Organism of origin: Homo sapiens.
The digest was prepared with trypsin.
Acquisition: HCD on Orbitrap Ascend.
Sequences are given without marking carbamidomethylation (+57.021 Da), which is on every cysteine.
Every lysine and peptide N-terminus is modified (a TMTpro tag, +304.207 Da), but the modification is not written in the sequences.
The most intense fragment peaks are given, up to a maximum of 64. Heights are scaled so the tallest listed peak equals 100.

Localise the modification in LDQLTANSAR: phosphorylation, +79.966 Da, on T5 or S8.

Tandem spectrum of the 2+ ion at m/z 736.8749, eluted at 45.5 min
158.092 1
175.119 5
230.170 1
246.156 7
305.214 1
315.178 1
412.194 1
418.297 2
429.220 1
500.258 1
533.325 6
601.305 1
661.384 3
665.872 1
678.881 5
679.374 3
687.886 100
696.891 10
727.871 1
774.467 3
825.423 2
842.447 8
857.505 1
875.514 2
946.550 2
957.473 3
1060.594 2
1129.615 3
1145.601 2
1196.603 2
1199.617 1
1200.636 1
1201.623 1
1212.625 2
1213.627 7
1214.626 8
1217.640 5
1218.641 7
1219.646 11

Result: site S8, LDQLTANS[Phospho]AR. b5 at 875.514, b6 at 946.550 and b7 at 1060.594 can be explained by S8 but not by T5.

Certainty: 0.99
Identified fragments:
y1-NH3	158.09
y1	175.12
y2	246.16
intact tag	305.21
y3-H3PO4	315.18
b1	418.30
y4-H3PO4	429.22
y5-H3PO4	500.26
b2	533.33
y6-H3PO4	601.31
b3	661.38
parent-H3PO4(2+)	687.89
parent-H2O(2+)	727.87
b4	774.47
y8-H3PO4	842.45
b5-H2O	857.51
b5	875.51
b6	946.55
y9-H3PO4	957.47
b7	1060.59
b8-H3PO4	1129.62